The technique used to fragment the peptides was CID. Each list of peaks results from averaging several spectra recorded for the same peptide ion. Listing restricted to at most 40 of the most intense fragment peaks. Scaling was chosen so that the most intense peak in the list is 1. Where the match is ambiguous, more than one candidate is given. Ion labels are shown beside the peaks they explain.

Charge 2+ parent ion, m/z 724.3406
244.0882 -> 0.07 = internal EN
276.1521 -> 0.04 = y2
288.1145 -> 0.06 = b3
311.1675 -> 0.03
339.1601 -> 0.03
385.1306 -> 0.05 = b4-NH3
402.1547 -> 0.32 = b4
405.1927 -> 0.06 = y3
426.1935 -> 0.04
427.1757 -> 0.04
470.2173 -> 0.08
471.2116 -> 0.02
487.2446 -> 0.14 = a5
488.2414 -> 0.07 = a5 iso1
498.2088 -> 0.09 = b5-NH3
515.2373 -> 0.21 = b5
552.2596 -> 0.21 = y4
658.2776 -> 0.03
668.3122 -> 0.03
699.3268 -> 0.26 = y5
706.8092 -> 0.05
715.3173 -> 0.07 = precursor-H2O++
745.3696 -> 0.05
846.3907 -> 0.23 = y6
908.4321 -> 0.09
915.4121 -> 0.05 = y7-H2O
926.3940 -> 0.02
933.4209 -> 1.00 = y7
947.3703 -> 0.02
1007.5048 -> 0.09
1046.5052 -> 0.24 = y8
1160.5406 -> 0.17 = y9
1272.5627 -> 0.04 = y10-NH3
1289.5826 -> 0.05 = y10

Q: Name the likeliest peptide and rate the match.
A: SAENISFFFEEK
Estimated confidence: 0.99